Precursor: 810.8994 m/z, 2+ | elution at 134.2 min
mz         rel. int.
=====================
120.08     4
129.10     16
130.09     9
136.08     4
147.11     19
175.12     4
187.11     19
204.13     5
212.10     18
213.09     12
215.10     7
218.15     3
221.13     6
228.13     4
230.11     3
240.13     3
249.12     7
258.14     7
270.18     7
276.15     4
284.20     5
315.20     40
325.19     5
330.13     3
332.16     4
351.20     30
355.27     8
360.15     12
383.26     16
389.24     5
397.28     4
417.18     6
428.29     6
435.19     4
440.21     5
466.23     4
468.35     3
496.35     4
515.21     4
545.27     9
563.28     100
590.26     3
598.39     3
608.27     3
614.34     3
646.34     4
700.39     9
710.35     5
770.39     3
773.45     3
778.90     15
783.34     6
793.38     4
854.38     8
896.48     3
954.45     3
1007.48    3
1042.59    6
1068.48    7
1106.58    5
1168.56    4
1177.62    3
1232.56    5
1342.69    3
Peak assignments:
y1 +K	147.11
y2 +E	276.15
y3 +L	389.24
y6 +RLD	773.45
y9 +SM[Oxidation]V	1106.58
y10 +A	1177.62
y11^2+ +N	646.34
b2 +DV	215.10
b3 +D	330.13
b5 +NA	515.21
b11	1232.56
y1-18	129.10
y1-17	130.09
y2-18	258.14
y9-64	1042.59
y11-64^2+	614.34
y12-64	1342.69
b11-64	1168.56
b11-17^2+	608.27
a2	187.11
precursor-64^2+	778.90
Proposed sequence: DVDNASM[Oxidation]VRLDLEK (confidence 99%)
Mods: oxidation on M7
Elemental formula: C66H113N19O26S
Theoretical neutral mass: 1619.7825 Da
Bond coverage: 8 of 13
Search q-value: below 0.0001
Protein: Internexin neuronal intermediate filament protein, alpha b (inab, F1Q8F1)
Protein positions: 194-207
Precursor neutral mass: 1619.784 Da
Order not fixed by the main ion series: D1-V2, S6-V8, R9-D11
Probably mixed in: LNPNIDVAAQNC[Carbamidomethyl]YK (2+), giving b2 228.13, b3 325.19, y6 783.34, y7 854.38, y9 1068.48

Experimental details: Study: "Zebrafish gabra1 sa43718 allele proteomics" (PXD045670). The analysed material came from Danio rerio. The sample: material: whole brain homogenate. Protease: trypsin. The instrument in this experiment was Q Exactive.